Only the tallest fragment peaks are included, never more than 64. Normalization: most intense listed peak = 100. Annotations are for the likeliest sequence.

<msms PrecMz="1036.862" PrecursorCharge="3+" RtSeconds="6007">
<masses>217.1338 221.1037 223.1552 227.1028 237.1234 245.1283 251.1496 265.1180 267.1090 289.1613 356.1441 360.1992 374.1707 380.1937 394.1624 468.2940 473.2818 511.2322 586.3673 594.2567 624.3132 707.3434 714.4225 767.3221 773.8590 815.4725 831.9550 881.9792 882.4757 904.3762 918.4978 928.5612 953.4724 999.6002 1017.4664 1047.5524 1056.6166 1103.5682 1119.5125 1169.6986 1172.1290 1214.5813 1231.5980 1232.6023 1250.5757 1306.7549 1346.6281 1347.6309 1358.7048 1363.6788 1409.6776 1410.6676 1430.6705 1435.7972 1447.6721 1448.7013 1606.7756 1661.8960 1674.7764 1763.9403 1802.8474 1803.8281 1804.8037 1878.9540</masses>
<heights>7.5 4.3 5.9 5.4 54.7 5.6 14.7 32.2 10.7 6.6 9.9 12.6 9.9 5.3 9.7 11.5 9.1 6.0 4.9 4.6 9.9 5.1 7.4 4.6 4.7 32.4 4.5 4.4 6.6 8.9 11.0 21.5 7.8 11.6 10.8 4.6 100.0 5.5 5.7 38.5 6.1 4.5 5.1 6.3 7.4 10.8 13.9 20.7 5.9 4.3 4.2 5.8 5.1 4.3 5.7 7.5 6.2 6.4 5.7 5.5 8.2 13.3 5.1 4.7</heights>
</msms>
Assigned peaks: 289.1613 y2 +NR; 360.1992 y3 +A; 473.2818 y4 +L; 586.3673 y5 +L; 714.4225 y6 +Q; 815.4725 y7 +T; 928.5612 y8 +I; 999.6002 y9 +A; 1056.6166 y10 +G; 1169.6986 y11 +L; 1306.7549 y12 +H; 1435.7972 y13 +E; 1661.8960 y15 +PE; 881.9792 y16++ +T; 265.1180 b2 +TY; 394.1624 b3 +E; 767.3221 b6 +PFE; 904.3762 b7 +H; 1017.4664 b8 +L; 1231.5980 b10 +TI; 1346.6281 b11 +D; 1447.6721 b12 +T; 237.1234 a2; 217.1338 int PF-CO; 223.1552 int HL-CO; 227.1028 int EP; 245.1283 int PF; 251.1496 int HL; 267.1090 int EH; 356.1441 int PEE; 374.1707 int EPF; 380.1937 int EHL; 511.2322 int PFEH; 624.3132 int PFEHL; 882.4757 y16++ 13C; 1232.6023 b10 13C; 1347.6309 b11 13C
Top hit: TYEPFEHLTIDTPEEHLGAITQLLANR, probability 99%
Mods: none; Formula: C139H214N36O45; Calculated mass: 3107.5564 Da; Intensity explained: 76%; Bonds covered: 20 of 26; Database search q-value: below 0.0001; Protein: Translational GTPase TypA (typA, A0ACD4B2Q7); Observed mass: 3107.564 Da; Stretches of unproven order: T1-Y2, P4-E6, T9-I10, P13-E14, N26-R27

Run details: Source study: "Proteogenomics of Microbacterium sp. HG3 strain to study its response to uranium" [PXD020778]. This one is from Microbacterium sp. Conditions of this sample: strain: HG3. Proteolytic enzyme: trypsin. Acquisition was done on Q Exactive HF.